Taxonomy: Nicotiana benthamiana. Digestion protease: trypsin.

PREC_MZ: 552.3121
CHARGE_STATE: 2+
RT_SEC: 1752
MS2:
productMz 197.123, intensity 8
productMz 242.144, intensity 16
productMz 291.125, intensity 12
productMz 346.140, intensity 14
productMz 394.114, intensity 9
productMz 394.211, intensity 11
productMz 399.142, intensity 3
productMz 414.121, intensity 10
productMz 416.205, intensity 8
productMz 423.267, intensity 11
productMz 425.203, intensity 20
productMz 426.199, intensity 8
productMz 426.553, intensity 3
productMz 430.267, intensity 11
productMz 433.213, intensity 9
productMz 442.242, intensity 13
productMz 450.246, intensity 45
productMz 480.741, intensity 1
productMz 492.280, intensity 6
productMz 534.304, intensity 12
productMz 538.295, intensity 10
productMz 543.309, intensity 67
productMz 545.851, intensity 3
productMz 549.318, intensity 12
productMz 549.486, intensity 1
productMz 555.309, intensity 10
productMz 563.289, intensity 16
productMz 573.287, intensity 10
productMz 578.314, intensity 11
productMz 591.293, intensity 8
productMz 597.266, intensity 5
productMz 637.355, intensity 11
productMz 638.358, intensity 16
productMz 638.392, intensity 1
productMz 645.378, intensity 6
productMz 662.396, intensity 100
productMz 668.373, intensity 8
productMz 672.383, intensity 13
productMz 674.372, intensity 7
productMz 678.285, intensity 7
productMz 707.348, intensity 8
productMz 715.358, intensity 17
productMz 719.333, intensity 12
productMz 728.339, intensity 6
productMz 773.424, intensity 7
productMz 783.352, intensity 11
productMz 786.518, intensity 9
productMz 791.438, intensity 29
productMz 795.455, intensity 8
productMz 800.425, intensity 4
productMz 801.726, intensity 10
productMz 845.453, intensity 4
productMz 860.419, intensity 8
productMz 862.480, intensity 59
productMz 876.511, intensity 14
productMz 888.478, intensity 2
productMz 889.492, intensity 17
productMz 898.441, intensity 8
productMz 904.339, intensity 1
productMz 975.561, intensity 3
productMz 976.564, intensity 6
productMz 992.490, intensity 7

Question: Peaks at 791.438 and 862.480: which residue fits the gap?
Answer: Here the gap is 71.042, a match for alanine (A) with its residue mass of 71.037.

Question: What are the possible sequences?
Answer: QIAELVQFR [99%]

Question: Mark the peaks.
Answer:
425.203	b4-NH3
433.213	y3-NH3
450.246	y3
538.295	b5-NH3
543.309	precursor-H2O 2+
549.318	y4
555.309	b5
637.355	b6-NH3
645.378	y5-NH3
662.396	y5
773.424	y6-H2O
791.438	y6
845.453	y7-NH3
862.480	y7
975.561	y8

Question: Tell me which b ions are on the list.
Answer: b5.

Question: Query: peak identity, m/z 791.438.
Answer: m/z 791.438 corresponds to y6, i.e. the last 6 residues (ELVQFR), charge 1+.

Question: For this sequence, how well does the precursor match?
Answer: The computed m/z is 552.3140; the error is therefore -3.5 ppm.